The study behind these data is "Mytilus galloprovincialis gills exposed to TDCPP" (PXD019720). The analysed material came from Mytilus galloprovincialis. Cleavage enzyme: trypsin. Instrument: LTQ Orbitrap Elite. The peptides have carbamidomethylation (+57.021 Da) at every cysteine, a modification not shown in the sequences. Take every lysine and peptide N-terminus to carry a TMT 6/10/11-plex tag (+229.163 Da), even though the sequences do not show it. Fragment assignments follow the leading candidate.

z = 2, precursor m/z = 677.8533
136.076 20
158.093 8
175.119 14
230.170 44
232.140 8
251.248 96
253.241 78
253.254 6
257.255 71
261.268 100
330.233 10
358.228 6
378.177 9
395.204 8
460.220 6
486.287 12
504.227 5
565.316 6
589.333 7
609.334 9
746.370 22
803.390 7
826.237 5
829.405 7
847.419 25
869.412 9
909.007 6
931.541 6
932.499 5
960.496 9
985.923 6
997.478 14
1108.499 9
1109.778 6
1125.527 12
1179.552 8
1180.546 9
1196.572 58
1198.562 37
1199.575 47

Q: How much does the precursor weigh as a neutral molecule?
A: First m/z − 1.00728, then × 2: 1353.692 Da.

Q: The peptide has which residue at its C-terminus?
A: Arginine (R).

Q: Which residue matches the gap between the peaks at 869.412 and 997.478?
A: A residue mass of 128.059, that of glutamine (Q), matches the observed gap of 128.066.

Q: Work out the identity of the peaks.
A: imm. Y (136.08), y1-NH3 (158.09), y1 (175.12), whole tag (230.17), y2 (232.14), a1 (330.23), b1 (358.23), y3-NH3 (378.18), y3 (395.20), b2 (486.29), a3 (589.33), y5 (609.33), b4 (746.37), b5-H2O (829.41), b5 (847.42), y7 (869.41), b6 (960.50), y8 (997.48)

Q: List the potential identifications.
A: QQMETIYGR
How sure: 0.99

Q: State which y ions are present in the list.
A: y1, y2, y3, y5, y7 and y8.

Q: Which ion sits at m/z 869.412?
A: m/z 869.412 = y7; the last 7 residues (METIYGR), charge 1+.

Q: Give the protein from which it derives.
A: Death domain-containing protein (MGAL_10B058977, A0A8B6G482), residues 60 to 68.